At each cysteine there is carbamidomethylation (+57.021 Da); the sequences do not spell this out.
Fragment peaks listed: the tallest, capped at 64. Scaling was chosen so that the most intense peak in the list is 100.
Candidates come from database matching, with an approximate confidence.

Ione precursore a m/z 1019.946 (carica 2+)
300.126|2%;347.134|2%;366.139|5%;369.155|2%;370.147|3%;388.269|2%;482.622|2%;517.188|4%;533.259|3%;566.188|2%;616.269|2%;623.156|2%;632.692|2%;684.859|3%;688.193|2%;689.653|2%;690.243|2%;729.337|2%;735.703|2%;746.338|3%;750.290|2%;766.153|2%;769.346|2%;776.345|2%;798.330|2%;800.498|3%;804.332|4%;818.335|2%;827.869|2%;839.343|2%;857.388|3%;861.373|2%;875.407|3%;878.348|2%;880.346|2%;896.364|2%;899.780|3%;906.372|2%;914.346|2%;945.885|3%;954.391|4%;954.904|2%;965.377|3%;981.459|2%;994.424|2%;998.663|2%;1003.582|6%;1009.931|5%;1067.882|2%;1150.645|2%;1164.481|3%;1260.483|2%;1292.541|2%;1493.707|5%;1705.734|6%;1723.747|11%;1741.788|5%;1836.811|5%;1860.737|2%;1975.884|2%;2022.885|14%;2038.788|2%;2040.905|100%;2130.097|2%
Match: M[+15.9949]QAQM[+15.9949]QQSQAQGEQSDVL
Certainty: 90%
Chemical formula: C79H131N25O34S2 | Monoisotopic mass: 2037.8732 Da | Precursor neutral mass: 2037.877 Da | Order not shown by the fragments: M1-A3, Q4-Q6, Q9-A10, G12-L18
Peak assignments: 875.407 [y8], 347.134 [b3], 750.290 [b6], 878.348 [b7], 965.377 [b8], 1164.481 [b10], 1292.541 [b11], 729.337 [y7-H2O], 857.388 [y8-H2O]

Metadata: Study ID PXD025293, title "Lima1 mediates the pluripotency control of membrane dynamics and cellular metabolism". Sample species: Mus musculus. Experimental condition: treatment: proximity-dependent biotinylation of Lima1 interactors; extract: anti-biotin antibody enrichment of biotinylated peptides. The digest was prepared with trypsin. Measured on timsTOF Pro. Where isotope peaks gave a fragment's charge, it was converted to its singly charged m/z.